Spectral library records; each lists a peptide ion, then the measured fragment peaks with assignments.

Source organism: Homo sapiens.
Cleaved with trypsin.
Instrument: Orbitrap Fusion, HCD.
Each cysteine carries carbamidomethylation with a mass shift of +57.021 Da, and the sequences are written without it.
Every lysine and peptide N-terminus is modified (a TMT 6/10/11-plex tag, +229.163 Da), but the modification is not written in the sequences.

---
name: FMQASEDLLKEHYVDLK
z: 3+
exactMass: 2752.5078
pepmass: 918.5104
MZ: [102.056,102.061,102.093,102.098,102.111,102.130,102.135,102.167,110.071,136.076,173.149,173.453,173.462,175.119,176.159,188.160,226.118,230.170,248.181,329.239,349.244,376.276,377.238,433.298,455.281,480.285,489.360,506.239,508.278,604.387,634.363,636.336,703.456,707.375,745.452,794.466,795.472,797.470,801.986,811.457,811.958,858.528,861.474,866.136,866.532,866.802,867.523,867.962,868.453,875.977,887.012,888.487,897.480,909.990,912.510,916.042,923.453,924.452,930.512,944.508,1003.578,1012.042,1024.079,1026.038,1038.477,1059.596,1060.095,1075.574,1101.582,1114.616,1115.611,1123.628,1124.130,1132.625,1133.085,1151.559,1158.085,1158.574,1189.147,1198.635,1262.678,1264.637,1281.668,1289.690,1290.691,1298.198,1298.701,1313.704,1404.700,1460.761,1478.810,1479.809,1507.716,1593.813,1595.824,1678.823,1679.845,1680.851,1750.944,1929.708]
int: [11,6,15,6,5,9,4,6,7,4,4,17,31,7,6,4,6,71,8,6,9,33,26,5,4,5,68,5,17,26,5,17,27,13,9,4,10,7,10,18,20,40,10,7,30,11,9,6,17,35,5,7,8,11,18,8,5,6,11,28,30,8,10,13,42,11,16,13,5,7,10,5,7,12,58,12,5,10,16,5,16,10,6,9,19,30,100,4,8,5,4,5,4,4,5,7,8,13,5,7]
label: ["imm(E)",null,null,null,null,null,null,null,"imm(H)","imm(Y)",null,null,null,null,null,null,null,"cleaved tag",null,null,"a1","y1","b1",null,null,"a2","y2",null,"b2","y3",null,"b3","y4","b4",null,null,null,null,"y9²⁺","b10²⁺","b10²⁺ 13C","y10²⁺",null,null,null,null,null,null,null,"b11²⁺",null,null,null,null,"parent-H2O³⁺","y11²⁺","b6",null,null,"b12²⁺","y6",null,"y13²⁺","b13²⁺","b7","y14²⁺","y14²⁺ 13C","b14²⁺",null,"y7-H2O","y7-H2O 13C","y15²⁺","y15²⁺ 13C","y7","b15²⁺","b8",null,null,"y16²⁺",null,null,"b9",null,null,null,null,null,null,null,null,null,null,null,null,null,null,null,null,"b11",null]
How sure: firm

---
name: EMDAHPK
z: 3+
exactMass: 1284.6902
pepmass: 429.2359
MZ: [110.071,110.075,112.087,141.102,149.526,149.533,149.540,149.546,149.553,149.559,149.566,159.092,166.061,167.056,169.097,173.462,175.119,181.108,192.077,209.103,214.118,230.170,237.168,240.134,242.150,248.181,274.122,283.176,305.697,311.172,313.187,315.202,316.202,318.123,325.690,330.270,331.218,335.149,359.028,359.213,369.199,375.273,376.276,384.188,386.260,393.194,407.191,431.208,434.218,448.234,458.780,462.260,472.326,473.249,473.328,489.250,490.253,505.299,507.281,509.305,523.298,533.296,547.302,564.791,578.270,604.277,605.280,618.339,644.300,648.322,675.318,676.318,689.377,760.414,785.382,813.377]
int: [82,1,1,15,1,1,2,5,4,3,2,1,2,1,14,3,6,4,4,10,1,20,16,7,2,6,1,1,2,3,1,2,2,4,1,2,1,2,6,7,2,1,26,1,2,6,2,3,1,5,1,1,4,1,100,3,5,1,2,1,2,4,7,1,4,3,86,13,2,7,2,55,35,36,4,4]
label: ["imm(H)",null,null,null,null,null,null,null,null,null,null,null,null,null,null,null,null,"AH-CO internal",null,"AH internal",null,"cleaved tag","y2²⁺",null,null,null,null,null,"y3²⁺",null,null,null,null,null,null,null,"a1",null,null,"b1",null,null,"y1",null,null,null,"b5²⁺",null,null,null,null,"a2",null,null,"y2",null,"b2",null,null,null,null,null,null,null,null,null,"b3",null,null,"a4",null,"b4",null,null,"a5","b5"]
How sure: firm

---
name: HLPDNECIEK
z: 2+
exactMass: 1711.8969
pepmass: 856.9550
MZ: [110.071,137.066,137.073,137.177,172.864,173.149,173.460,175.156,176.160,188.160,229.167,230.170,248.181,327.130,339.234,366.223,367.229,376.276,436.322,452.319,479.310,480.313,487.308,505.319,616.204,617.302,618.402,661.381,661.882,673.844,674.348,691.391,692.393,729.287,760.408,777.894,778.440,779.433,792.401,806.438,808.464,811.453,824.404,847.955,848.446,860.506,889.469,907.479,935.478,1004.493,1021.518,1076.470,1078.476,1095.509,1102.506,1136.544,1142.586,1147.518,1189.557,1208.596,1215.590,1216.578,1232.598,1233.598,1309.634,1328.659,1329.661,1337.638,1345.667,1346.682,1355.644,1483.740,1537.752,1538.761,1540.770,1554.779,1555.780,1558.788]
int: [1,3,1,1,1,4,11,3,5,2,1,40,4,1,12,3,66,17,2,10,3,62,1,12,2,3,4,1,1,2,2,1,15,1,2,1,9,2,2,2,3,1,1,4,10,1,1,6,4,2,24,4,3,2,1,5,1,1,2,3,3,5,5,100,1,1,2,6,1,24,3,9,3,4,2,13,27,16]
label: ["imm(H)",null,null,null,null,null,null,null,null,null,null,"cleaved tag",null,"PDN internal","a1",null,"b1","y1",null,"a2",null,"b2","y2-H2O","y2","PDNEC internal","y8²⁺","y3",null,null,"y9²⁺","y9²⁺ 13C",null,"b4","PDNECI internal",null,null,"y4",null,null,"b5",null,null,null,"parent-H2O²⁺","parent-NH3²⁺",null,"y5-H2O","y5","b6","y6-NH3","y6",null,"b7-NH3","b7",null,"y7",null,null,null,"b8","y8-H2O","y8-NH3",null,"y8","a9",null,"y9-NH3","b9",null,"y9",null,null,null,null,null,null,null,null]
How sure: firm